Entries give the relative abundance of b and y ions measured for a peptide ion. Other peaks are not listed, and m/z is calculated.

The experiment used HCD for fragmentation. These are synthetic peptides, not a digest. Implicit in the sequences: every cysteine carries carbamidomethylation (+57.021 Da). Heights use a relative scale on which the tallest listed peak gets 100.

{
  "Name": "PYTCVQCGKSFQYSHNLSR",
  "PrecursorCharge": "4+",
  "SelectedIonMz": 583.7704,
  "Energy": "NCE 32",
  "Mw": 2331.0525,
  "peaks": [[175.1190, 46, "y1"], [261.1234, 59, "b2"], [262.1510, 22, "y2"], [313.6721, 29, "y5 2+"], [357.1881, 17, "y6 2+"], [362.1711, 24, "b3"], [375.2350, 37, "y3"], [438.7198, 15, "y7 2+"], [489.2780, 85, "y4"], [522.2017, 32, "b4"], [528.5843, 12, "y13 3+"], [571.2705, 20, "y14 3+"], [576.2833, 12, "y9 2+"], [604.2933, 17, "y15 3+"], [619.7993, 41, "y10 2+"], [621.2701, 17, "b5"], [626.3369, 76, "y5"], [657.6368, 63, "y16 3+"], [683.8467, 24, "y11 2+"], [691.3194, 63, "y17 3+"], [712.3575, 51, "y12 2+"], [713.3689, 100, "y6"], [745.6738, 29, "y18 3+"], [749.3287, 32, "b6"], [792.3728, 88, "y13 2+"], [856.4021, 46, "y14 2+"], [876.4323, 68, "y7"], [905.9363, 54, "y15 2+"], [985.9516, 34, "y16 2+"], [1004.4908, 37, "y8"], [1151.5592, 15, "y9"], [1238.5913, 32, "y10"]]
}

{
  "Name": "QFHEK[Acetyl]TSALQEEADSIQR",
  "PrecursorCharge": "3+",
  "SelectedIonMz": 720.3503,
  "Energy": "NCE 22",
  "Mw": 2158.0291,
  "peaks": [[175.1190, 17, "y1"], [303.1775, 9, "y2"], [407.1981, 5, "b6 2+"], [416.2616, 8, "y3"], [486.2327, 46, "b8 2+"], [503.2936, 29, "y4"], [538.2543, 36, "y9 2+"], [542.7747, 36, "b9 2+"], [594.7964, 25, "y10 2+"], [606.8040, 68, "b10 2+"], [618.3206, 60, "y5"], [671.3253, 58, "b11 2+"], [689.3577, 78, "y6"], [712.3413, 8, "b5"], [735.8466, 58, "b12 2+"], [771.3652, 25, "b13 2+"], [813.3890, 5, "b6"], [818.4003, 81, "y7"], [828.8787, 19, "b14 2+"], [872.3947, 18, "b15 2+"], [947.4429, 100, "y8"], [971.4581, 55, "b8"], [1075.5015, 58, "y9"], [1084.5422, 53, "b9"], [1212.6007, 10, "b10"]]
}

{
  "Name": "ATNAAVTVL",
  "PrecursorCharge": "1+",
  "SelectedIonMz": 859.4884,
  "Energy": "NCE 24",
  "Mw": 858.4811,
  "peaks": [[231.1703, 2, "y2"], [287.1350, 3, "b3"], [358.1721, 16, "b4"], [429.2092, 52, "b5"], [431.2864, 7, "y4"], [502.3235, 3, "y5"], [528.2776, 100, "b6"], [629.3253, 60, "b7"], [728.3937, 69, "b8"]]
}

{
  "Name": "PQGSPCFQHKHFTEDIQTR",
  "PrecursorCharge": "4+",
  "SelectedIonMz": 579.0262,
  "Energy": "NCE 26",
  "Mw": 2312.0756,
  "peaks": [[226.1186, 38, "b2"], [404.2252, 12, "y3"], [484.5594, 12, "b12 3+"], [517.3093, 12, "y4"], [518.2420, 25, "b13 3+"], [561.2562, 38, "b14 3+"], [599.5985, 25, "b15 3+"], [632.3362, 25, "y5"], [648.6442, 25, "y15 3+"], [696.6620, 100, "y17 3+"], [706.3575, 12, "y11 2+"], [739.3483, 25, "y18 3+"], [761.3788, 38, "y6"], [862.4265, 25, "y7"]]
}

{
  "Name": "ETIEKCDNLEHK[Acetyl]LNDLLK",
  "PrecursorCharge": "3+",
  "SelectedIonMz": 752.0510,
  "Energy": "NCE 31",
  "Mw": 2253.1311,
  "peaks": [[147.1128, 100, "y1"], [187.1441, 9, "y3 2+"], [231.0975, 34, "b2"], [260.1969, 38, "y2"], [373.2809, 40, "y3"], [488.3079, 9, "y4"], [511.8033, 36, "y8 2+"], [602.3508, 13, "y5"], [715.4349, 39, "y6"], [761.3498, 35, "b6"], [770.3590, 14, "b12 2+"], [826.9011, 27, "b13 2+"], [827.4169, 55, "y13 2+"], [885.5404, 44, "y7"], [891.4644, 84, "y14 2+"], [941.4360, 81, "b15 2+"], [955.9857, 70, "y15 2+"], [1012.5277, 34, "y16 2+"], [1022.5993, 43, "y8"]]
}

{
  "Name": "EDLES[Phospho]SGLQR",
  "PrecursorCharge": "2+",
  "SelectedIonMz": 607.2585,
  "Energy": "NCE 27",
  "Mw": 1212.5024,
  "peaks": [[175.1190, 59, "y1"], [245.0768, 87, "b2"], [303.1775, 42, "y2"], [358.1609, 18, "b3"], [416.2616, 18, "y3"], [428.6817, 19, "y7 2+"], [473.2831, 74, "y4"], [485.2237, 36, "y8 2+"], [560.3151, 55, "y5"], [727.3134, 100, "y6"], [856.3560, 31, "y7"], [969.4401, 24, "y8"]]
}

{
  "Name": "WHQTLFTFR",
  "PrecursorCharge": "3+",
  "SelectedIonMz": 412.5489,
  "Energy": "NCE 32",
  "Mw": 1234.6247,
  "peaks": [[175.1190, 29, "y1"], [277.1295, 1, "b4 2+"], [285.6554, 3, "y4 2+"], [322.1874, 26, "y2"], [324.1455, 52, "b2"], [423.2350, 79, "y3"], [452.2041, 21, "b3"], [553.2518, 27, "b4"], [570.3035, 100, "y4"], [666.3358, 7, "b5"], [683.3875, 3, "y5"]]
}

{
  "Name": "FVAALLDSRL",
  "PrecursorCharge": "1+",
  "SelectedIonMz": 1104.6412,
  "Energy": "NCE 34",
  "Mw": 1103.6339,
  "peaks": [[247.1441, 9, "b2"], [288.2030, 5, "y2"], [318.1812, 19, "b3"], [375.2350, 100, "y3"], [389.2183, 25, "b4"], [490.2620, 6, "y4"], [502.3024, 10, "b5"], [603.3461, 3, "y5"], [615.3865, 3, "b6"], [716.4301, 2, "y6"], [730.4134, 2, "b7"], [787.4672, 2, "y7"], [858.5043, 2, "y8"], [973.5466, 7, "b9"]]
}